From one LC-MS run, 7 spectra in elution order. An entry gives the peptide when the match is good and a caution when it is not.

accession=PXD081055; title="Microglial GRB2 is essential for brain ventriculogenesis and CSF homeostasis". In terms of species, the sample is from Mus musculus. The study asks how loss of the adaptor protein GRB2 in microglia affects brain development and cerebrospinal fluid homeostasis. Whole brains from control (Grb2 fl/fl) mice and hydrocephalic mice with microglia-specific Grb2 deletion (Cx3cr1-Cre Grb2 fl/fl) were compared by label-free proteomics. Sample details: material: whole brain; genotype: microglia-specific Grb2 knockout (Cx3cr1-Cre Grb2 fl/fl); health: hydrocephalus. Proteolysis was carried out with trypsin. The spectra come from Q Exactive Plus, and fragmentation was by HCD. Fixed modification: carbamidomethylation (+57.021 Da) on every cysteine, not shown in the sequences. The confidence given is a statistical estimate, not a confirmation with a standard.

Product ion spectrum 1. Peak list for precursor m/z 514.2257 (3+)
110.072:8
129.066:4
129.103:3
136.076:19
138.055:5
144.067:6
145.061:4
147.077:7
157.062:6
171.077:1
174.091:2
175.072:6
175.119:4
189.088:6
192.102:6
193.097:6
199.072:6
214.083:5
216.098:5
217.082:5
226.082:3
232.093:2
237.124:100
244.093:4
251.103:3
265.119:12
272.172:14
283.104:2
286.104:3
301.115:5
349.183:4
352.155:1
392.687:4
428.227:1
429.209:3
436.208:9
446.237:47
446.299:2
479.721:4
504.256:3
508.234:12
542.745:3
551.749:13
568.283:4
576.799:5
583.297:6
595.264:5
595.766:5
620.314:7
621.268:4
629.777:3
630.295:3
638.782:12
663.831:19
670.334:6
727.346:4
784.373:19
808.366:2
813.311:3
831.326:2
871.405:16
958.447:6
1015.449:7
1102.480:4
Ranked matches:
* TYSSSGSSGGSHPSSR, 0.99
Calculated mass: 1539.6550 Da
Share of listed intensity explained: 73%
Cleavages seen: 13 of 15
Order not shown by the fragments: T1-Y2
Fragment ions:
110.072:8 (imm(H))
129.066:4 (none)
129.103:3 (none)
136.076:19 (imm(Y))
138.055:5 (none)
144.067:6 (none)
145.061:4 (internal-SG)
147.077:7 (internal-SS-CO)
157.062:6 (internal-SS-H2O)
171.077:1 (none)
174.091:2 (none)
175.072:6 (internal-SS)
175.119:4 (y1)
189.088:6 (none)
192.102:6 (none)
193.097:6 (none)
199.072:6 (none)
214.083:5 (internal-SSG-H2O)
216.098:5 (none)
217.082:5 (none)
226.082:3 (none)
232.093:2 (internal-SSG)
237.124:100 (a2)
244.093:4 (none)
251.103:3 (internal-YS)
265.119:12 (b2)
272.172:14 (none)
283.104:2 (none)
286.104:3 (none)
301.115:5 (none)
349.183:4 (y3)
352.155:1 (b3)
392.687:4 (y8(2+))
428.227:1 (y4-H2O)
429.209:3 (y4-NH3)
436.208:9 (y9(2+))
446.237:47 (y4)
446.299:2 (none)
479.721:4 (y10(2+))
504.256:3 (none)
508.234:12 (y11(2+))
542.745:3 (y12-H2O(2+))
551.749:13 (y12(2+))
568.283:4 (none)
576.799:5 (none)
583.297:6 (y5)
595.264:5 (y13(2+))
595.766:5 (y13(2+) 13C)
620.314:7 (none)
621.268:4 (none)
629.777:3 (y14-H2O(2+))
630.295:3 (none)
638.782:12 (y14(2+))
663.831:19 (none)
670.334:6 (y6)
727.346:4 (y7)
784.373:19 (y8)
808.366:2 (none)
813.311:3 (none)
831.326:2 (none)
871.405:16 (y9)
958.447:6 (y10)
1015.449:7 (y11)
1102.480:4 (y12)

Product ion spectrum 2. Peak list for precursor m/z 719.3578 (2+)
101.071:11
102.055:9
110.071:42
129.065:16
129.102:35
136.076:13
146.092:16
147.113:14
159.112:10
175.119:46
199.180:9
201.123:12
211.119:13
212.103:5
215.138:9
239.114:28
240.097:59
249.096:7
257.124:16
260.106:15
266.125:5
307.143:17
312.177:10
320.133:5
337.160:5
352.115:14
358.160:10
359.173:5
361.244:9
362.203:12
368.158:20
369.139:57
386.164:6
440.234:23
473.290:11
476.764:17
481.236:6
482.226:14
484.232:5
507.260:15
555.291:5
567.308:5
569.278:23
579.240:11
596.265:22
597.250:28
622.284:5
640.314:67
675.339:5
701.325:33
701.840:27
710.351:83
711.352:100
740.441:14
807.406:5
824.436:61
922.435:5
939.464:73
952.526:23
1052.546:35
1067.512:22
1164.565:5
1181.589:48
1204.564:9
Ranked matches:
* QQELDLAAEQHR, 0.99
Calculated mass: 1436.7008 Da
Share of listed intensity explained: 67%
Cleavages seen: 10 of 11
Order not shown by the fragments: none
Fragment ions:
101.071:11 (a1)
102.055:9 (imm(E))
110.071:42 (imm(H))
129.065:16 (none)
129.102:35 (none)
136.076:13 (none)
146.092:16 (none)
147.113:14 (none)
159.112:10 (none)
175.119:46 (y1)
199.180:9 (none)
201.123:12 (none)
211.119:13 (none)
212.103:5 (none)
215.138:9 (none)
239.114:28 (b2-H2O)
240.097:59 (b2-NH3)
249.096:7 (none)
257.124:16 (b2)
260.106:15 (none)
266.125:5 (internal-QH)
307.143:17 (none)
312.177:10 (y2)
320.133:5 (none)
337.160:5 (none)
352.115:14 (none)
358.160:10 (internal-ELD)
359.173:5 (none)
361.244:9 (none)
362.203:12 (none)
368.158:20 (b3-H2O)
369.139:57 (b3-NH3)
386.164:6 (b3)
440.234:23 (y3)
473.290:11 (none)
476.764:17 (none)
481.236:6 (b4-H2O)
482.226:14 (b4-NH3)
484.232:5 (none)
507.260:15 (none)
555.291:5 (none)
567.308:5 (none)
569.278:23 (y4)
579.240:11 (none)
596.265:22 (b5-H2O)
597.250:28 (b5-NH3)
622.284:5 (none)
640.314:67 (y5)
675.339:5 (none)
701.325:33 (none)
701.840:27 (none)
710.351:83 (precursor-H2O(2+))
711.352:100 (y6)
740.441:14 (none)
807.406:5 (y7-NH3)
824.436:61 (y7)
922.435:5 (y8-NH3)
939.464:73 (y8)
952.526:23 (none)
1052.546:35 (y9)
1067.512:22 (none)
1164.565:5 (y10-NH3)
1181.589:48 (y10)
1204.564:9 (none)

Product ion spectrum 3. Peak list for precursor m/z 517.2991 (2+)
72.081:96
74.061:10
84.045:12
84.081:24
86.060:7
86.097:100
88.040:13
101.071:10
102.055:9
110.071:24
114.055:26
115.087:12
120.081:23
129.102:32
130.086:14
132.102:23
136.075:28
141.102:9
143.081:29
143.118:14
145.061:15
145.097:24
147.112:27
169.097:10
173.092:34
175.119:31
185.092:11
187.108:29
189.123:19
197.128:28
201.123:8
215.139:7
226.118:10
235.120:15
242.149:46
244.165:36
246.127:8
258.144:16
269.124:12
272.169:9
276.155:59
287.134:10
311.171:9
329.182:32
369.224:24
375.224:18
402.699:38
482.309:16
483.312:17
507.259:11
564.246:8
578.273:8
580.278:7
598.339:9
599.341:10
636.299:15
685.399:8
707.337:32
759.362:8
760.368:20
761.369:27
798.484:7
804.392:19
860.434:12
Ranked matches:
* SVQATLSSLK, 0.50
* anything else, 0.50
Fragment ions:
72.081:96 (imm(V))
74.061:10 (imm(T))
84.045:12 (imm(Q-NH3))
84.081:24 (imm(K-NH3))
86.060:7 (none)
86.097:100 (imm(L/I))
88.040:13 (none)
101.071:10 (imm(Q))
102.055:9 (none)
110.071:24 (none)
114.055:26 (none)
115.087:12 (none)
120.081:23 (none)
129.102:32 (y1-H2O)
130.086:14 (y1-NH3)
132.102:23 (none)
136.075:28 (none)
141.102:9 (none)
143.081:29 (none)
143.118:14 (none)
145.061:15 (none)
145.097:24 (none)
147.112:27 (y1)
169.097:10 (b2-H2O)
173.092:34 (none)
175.119:31 (none)
185.092:11 (none)
187.108:29 (b2)
189.123:19 (none)
197.128:28 (none)
201.123:8 (none)
215.139:7 (none)
226.118:10 (none)
235.120:15 (none)
242.149:46 (none)
244.165:36 (none)
246.127:8 (none)
258.144:16 (none)
269.124:12 (none)
272.169:9 (none)
276.155:59 (none)
287.134:10 (none)
311.171:9 (none)
329.182:32 (none)
369.224:24 (none)
375.224:18 (none)
402.699:38 (none)
482.309:16 (none)
483.312:17 (none)
507.259:11 (none)
564.246:8 (none)
578.273:8 (none)
580.278:7 (none)
598.339:9 (none)
599.341:10 (none)
636.299:15 (none)
685.399:8 (none)
707.337:32 (none)
759.362:8 (none)
760.368:20 (none)
761.369:27 (none)
798.484:7 (none)
804.392:19 (none)
860.434:12 (none)

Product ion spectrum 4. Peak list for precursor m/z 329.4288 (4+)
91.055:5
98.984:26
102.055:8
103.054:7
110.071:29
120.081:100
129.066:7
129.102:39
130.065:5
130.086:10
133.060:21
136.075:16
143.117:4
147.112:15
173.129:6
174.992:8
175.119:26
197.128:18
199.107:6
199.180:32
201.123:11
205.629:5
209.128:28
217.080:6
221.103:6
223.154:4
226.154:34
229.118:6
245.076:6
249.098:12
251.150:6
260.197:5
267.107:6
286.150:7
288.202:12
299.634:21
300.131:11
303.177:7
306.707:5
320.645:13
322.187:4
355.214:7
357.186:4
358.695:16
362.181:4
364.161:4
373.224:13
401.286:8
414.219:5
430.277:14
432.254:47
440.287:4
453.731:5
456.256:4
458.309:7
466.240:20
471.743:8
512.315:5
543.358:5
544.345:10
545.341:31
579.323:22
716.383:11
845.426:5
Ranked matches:
* KPFPEHLYQR, 0.99
Calculated mass: 1313.6881 Da
Share of listed intensity explained: 45%
Cleavages seen: 8 of 9
Order not shown by the fragments: K1-P2
Fragment ions:
91.055:5 (none)
98.984:26 (none)
102.055:8 (imm(E))
103.054:7 (none)
110.071:29 (imm(H))
120.081:100 (imm(F))
129.066:7 (none)
129.102:39 (none)
130.065:5 (none)
130.086:10 (none)
133.060:21 (none)
136.075:16 (imm(Y))
143.117:4 (none)
147.112:15 (none)
173.129:6 (none)
174.992:8 (none)
175.119:26 (y1)
197.128:18 (none)
199.107:6 (none)
199.180:32 (none)
201.123:11 (none)
205.629:5 (none)
209.128:28 (b2-NH3)
217.080:6 (none)
221.103:6 (none)
223.154:4 (internal-HL-CO)
226.154:34 (b2)
229.118:6 (none)
245.076:6 (none)
249.098:12 (internal-EH-H2O)
251.150:6 (internal-HL)
260.197:5 (none)
267.107:6 (internal-EH)
286.150:7 (y2-NH3)
288.202:12 (none)
299.634:21 (none)
300.131:11 (none)
303.177:7 (y2)
306.707:5 (none)
320.645:13 (none)
322.187:4 (none)
355.214:7 (b3-H2O)
357.186:4 (none)
358.695:16 (y5(2+))
362.181:4 (none)
364.161:4 (internal-PEH)
373.224:13 (b3)
401.286:8 (none)
414.219:5 (none)
430.277:14 (none)
432.254:47 (none)
440.287:4 (none)
453.731:5 (none)
456.256:4 (none)
458.309:7 (none)
466.240:20 (y3)
471.743:8 (y7(2+))
512.315:5 (none)
543.358:5 (none)
544.345:10 (none)
545.341:31 (none)
579.323:22 (y4)
716.383:11 (y5)
845.426:5 (y6)

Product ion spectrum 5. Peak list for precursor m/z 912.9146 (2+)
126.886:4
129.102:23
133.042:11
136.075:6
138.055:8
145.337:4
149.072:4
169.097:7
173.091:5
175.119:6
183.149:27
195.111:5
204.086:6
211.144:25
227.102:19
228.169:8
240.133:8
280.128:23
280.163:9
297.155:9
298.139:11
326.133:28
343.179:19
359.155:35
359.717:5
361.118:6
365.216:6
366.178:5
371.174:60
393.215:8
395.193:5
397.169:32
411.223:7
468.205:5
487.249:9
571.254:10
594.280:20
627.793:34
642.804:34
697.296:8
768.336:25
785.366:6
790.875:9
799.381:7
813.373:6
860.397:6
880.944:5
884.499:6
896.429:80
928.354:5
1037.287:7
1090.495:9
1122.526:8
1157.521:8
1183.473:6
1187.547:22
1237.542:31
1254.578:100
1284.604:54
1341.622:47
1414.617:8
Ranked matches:
* EAPLCPPAECAAAKPEN, 0.90
Calculated mass: 1823.8182 Da
Share of listed intensity explained: 37%
Cleavages seen: 7 of 16
Order not shown by the fragments: E1-P3, P7-E9, C10-A13, P15-N17
Fragment ions:
126.886:4 (none)
129.102:23 (none)
133.042:11 (imm(C(cam)))
136.075:6 (none)
138.055:8 (none)
145.337:4 (none)
149.072:4 (none)
169.097:7 (none)
173.091:5 (a2)
175.119:6 (none)
183.149:27 (none)
195.111:5 (none)
204.086:6 (none)
211.144:25 (none)
227.102:19 (none)
228.169:8 (none)
240.133:8 (none)
280.128:23 (b3-H2O)
280.163:9 (none)
297.155:9 (none)
298.139:11 (b3)
326.133:28 (none)
343.179:19 (none)
359.155:35 (y3)
359.717:5 (none)
361.118:6 (internal-AEC)
365.216:6 (none)
366.178:5 (none)
371.174:60 (internal-PLC)
393.215:8 (b4-H2O)
395.193:5 (internal-PPAE)
397.169:32 (none)
411.223:7 (b4)
468.205:5 (none)
487.249:9 (y4)
571.254:10 (b5)
594.280:20 (none)
627.793:34 (y12(2+))
642.804:34 (none)
697.296:8 (none)
768.336:25 (none)
785.366:6 (none)
790.875:9 (none)
799.381:7 (none)
813.373:6 (none)
860.397:6 (y8)
880.944:5 (none)
884.499:6 (none)
896.429:80 (none)
928.354:5 (none)
1037.287:7 (none)
1090.495:9 (none)
1122.526:8 (none)
1157.521:8 (y11)
1183.473:6 (none)
1187.547:22 (none)
1237.542:31 (y12-NH3)
1254.578:100 (y12)
1284.604:54 (none)
1341.622:47 (none)
1414.617:8 (y13)

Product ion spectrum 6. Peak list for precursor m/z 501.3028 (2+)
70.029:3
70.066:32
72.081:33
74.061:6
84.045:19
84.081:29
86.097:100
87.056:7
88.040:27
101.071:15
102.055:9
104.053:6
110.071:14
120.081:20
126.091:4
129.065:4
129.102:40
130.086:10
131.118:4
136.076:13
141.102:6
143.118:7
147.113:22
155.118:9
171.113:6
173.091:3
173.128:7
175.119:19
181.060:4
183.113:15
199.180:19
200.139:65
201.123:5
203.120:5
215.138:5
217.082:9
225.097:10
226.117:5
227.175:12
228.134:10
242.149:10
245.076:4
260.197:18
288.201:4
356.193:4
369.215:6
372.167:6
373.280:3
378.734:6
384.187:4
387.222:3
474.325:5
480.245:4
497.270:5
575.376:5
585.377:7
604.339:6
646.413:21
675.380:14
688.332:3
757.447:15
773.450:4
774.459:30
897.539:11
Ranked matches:
* NLQATTIIK, 0.99
Calculated mass: 1000.5917 Da
Share of listed intensity explained: 48%
Cleavages seen: 7 of 8
Order not shown by the fragments: N1-L2
Fragment ions:
70.029:3 (none)
70.066:32 (none)
72.081:33 (none)
74.061:6 (imm(T))
84.045:19 (imm(Q-NH3))
84.081:29 (imm(K-NH3))
86.097:100 (imm(L/I))
87.056:7 (a1)
88.040:27 (none)
101.071:15 (imm(Q))
102.055:9 (none)
104.053:6 (none)
110.071:14 (none)
120.081:20 (none)
126.091:4 (none)
129.065:4 (none)
129.102:40 (y1-H2O)
130.086:10 (y1-NH3)
131.118:4 (none)
136.076:13 (none)
141.102:6 (none)
143.118:7 (none)
147.113:22 (y1)
155.118:9 (none)
171.113:6 (none)
173.091:3 (none)
173.128:7 (none)
175.119:19 (none)
181.060:4 (none)
183.113:15 (none)
199.180:19 (none)
200.139:65 (a2)
201.123:5 (none)
203.120:5 (none)
215.138:5 (none)
217.082:9 (none)
225.097:10 (none)
226.117:5 (none)
227.175:12 (none)
228.134:10 (b2)
242.149:10 (none)
245.076:4 (none)
260.197:18 (y2)
288.201:4 (none)
356.193:4 (b3)
369.215:6 (none)
372.167:6 (none)
373.280:3 (y3)
378.734:6 (y7-H2O(2+))
384.187:4 (none)
387.222:3 (internal-ATTI)
474.325:5 (y4)
480.245:4 (none)
497.270:5 (none)
575.376:5 (y5)
585.377:7 (none)
604.339:6 (none)
646.413:21 (y6)
675.380:14 (none)
688.332:3 (none)
757.447:15 (y7-NH3)
773.450:4 (none)
774.459:30 (none)
897.539:11 (none)

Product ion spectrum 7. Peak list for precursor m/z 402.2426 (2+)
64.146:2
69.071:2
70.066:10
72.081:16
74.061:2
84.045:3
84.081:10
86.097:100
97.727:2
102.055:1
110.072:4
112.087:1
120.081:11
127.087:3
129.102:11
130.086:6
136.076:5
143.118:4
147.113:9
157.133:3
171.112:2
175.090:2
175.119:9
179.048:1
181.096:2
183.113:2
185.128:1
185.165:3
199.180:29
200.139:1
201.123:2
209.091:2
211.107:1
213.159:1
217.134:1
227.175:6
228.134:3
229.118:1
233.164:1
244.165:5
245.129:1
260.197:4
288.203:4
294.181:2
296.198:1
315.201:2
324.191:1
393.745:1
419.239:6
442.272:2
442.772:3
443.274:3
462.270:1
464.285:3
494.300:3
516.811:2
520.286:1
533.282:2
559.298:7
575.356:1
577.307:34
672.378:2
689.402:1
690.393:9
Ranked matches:
* LLGTPFR, 0.95
Calculated mass: 802.4701 Da
Share of listed intensity explained: 63%
Cleavages seen: 5 of 6
Order not shown by the fragments: P5-F6
Fragment ions:
64.146:2 (none)
69.071:2 (none)
70.066:10 (imm(P))
72.081:16 (none)
74.061:2 (imm(T))
84.045:3 (none)
84.081:10 (none)
86.097:100 (imm(L/I))
97.727:2 (none)
102.055:1 (none)
110.072:4 (none)
112.087:1 (imm(R-NH3))
120.081:11 (imm(F))
127.087:3 (none)
129.102:11 (none)
130.086:6 (none)
136.076:5 (none)
143.118:4 (internal-LG-CO)
147.113:9 (none)
157.133:3 (none)
171.112:2 (internal-LG)
175.090:2 (none)
175.119:9 (y1)
179.048:1 (none)
181.096:2 (none)
183.113:2 (none)
185.128:1 (none)
185.165:3 (none)
199.180:29 (a2)
200.139:1 (none)
201.123:2 (none)
209.091:2 (none)
211.107:1 (none)
213.159:1 (none)
217.134:1 (internal-PF-CO)
227.175:6 (b2)
228.134:3 (none)
229.118:1 (none)
233.164:1 (none)
244.165:5 (none)
245.129:1 (internal-PF)
260.197:4 (none)
288.203:4 (none)
294.181:2 (none)
296.198:1 (none)
315.201:2 (none)
324.191:1 (none)
393.745:1 (none)
419.239:6 (y3)
442.272:2 (none)
442.772:3 (none)
443.274:3 (none)
462.270:1 (none)
464.285:3 (b5-H2O)
494.300:3 (none)
516.811:2 (none)
520.286:1 (y4)
533.282:2 (none)
559.298:7 (y5-H2O)
575.356:1 (none)
577.307:34 (y5)
672.378:2 (y6-H2O)
689.402:1 (none)
690.393:9 (y6)